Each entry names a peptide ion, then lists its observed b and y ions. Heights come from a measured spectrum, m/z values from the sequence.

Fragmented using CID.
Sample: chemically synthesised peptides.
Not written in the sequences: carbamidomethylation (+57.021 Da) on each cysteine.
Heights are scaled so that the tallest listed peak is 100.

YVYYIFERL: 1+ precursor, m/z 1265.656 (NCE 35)
(417.246 2) <y3>
(426.202 37) <b3>
(564.314 10) <y4>
(589.266 31) <b4>
(677.398 9) <y5>
(702.350 23) <b5>
(840.461 13) <y6>
(849.418 11) <b6>
(978.461 10) <b7>
(1003.525 8) <y7>
(1102.593 5) <y8>
(1134.562 100) <b8>

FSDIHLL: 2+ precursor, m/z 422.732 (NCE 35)
(132.102 3) <y1>
(235.108 39) <b2>
(245.186 6) <y2>
(300.642 1) <b5^2+>
(350.135 7) <b3>
(357.184 12) <b6^2+>
(382.245 8) <y3>
(463.219 2) <b4>
(495.329 14) <y4>
(600.278 9) <b5>
(610.356 100) <y5>
(697.388 49) <y6>
(713.362 10) <b6>

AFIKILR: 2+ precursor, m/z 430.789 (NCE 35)
(175.119 17) <y1>
(219.113 45) <b2>
(230.650 1) <b4^2+>
(265.195 5) <y4^2+>
(287.192 8) <b5^2+>
(288.203 18) <y2>
(321.737 63) <y5^2+>
(332.197 11) <b3>
(343.734 2) <b6^2+>
(395.271 47) <y6^2+>
(401.287 76) <y3>
(460.292 4) <b4>
(529.382 100) <y4>
(573.376 7) <b5>
(642.466 65) <y5>
(686.460 6) <b6>
(789.535 1) <y6>

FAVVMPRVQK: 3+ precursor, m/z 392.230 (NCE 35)
(147.113 2) <y1>
(219.113 25) <b2>
(265.674 8) <y4^2+>
(314.200 4) <y5^2+>
(318.181 5) <b3>
(374.240 8) <y3>
(379.721 15) <y6^2+>
(401.226 3) <b7^2+>
(417.250 23) <b4>
(429.255 39) <y7^2+>
(450.760 17) <b8^2+>
(478.789 100) <y8^2+>
(514.789 34) <b9^2+>
(530.341 38) <y4>
(548.290 2) <b5>
(627.394 2) <y5>

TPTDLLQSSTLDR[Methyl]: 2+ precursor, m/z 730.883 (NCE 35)
(300.155 3) <b3>
(304.162 5) <y2>
(410.712 2) <y7^2+>
(415.182 18) <b4>
(417.246 5) <y3>
(467.254 3) <y8^2+>
(518.293 18) <y4>
(523.796 2) <y9^2+>
(528.266 21) <b5>
(581.309 2) <y10^2+>
(605.325 42) <y5>
(631.833 14) <y11^2+>
(641.350 33) <b6>
(680.359 43) <y12^2+>
(692.357 95) <y6>
(769.409 17) <b7>
(820.416 100) <y7>
(856.441 10) <b8>
(933.500 76) <y8>
(943.473 4) <b9>
(1044.521 1) <b10>
(1046.584 21) <y9>
(1157.605 2) <b11>
(1161.611 16) <y10>
(1262.659 12) <y11>
(1272.632 10) <b12>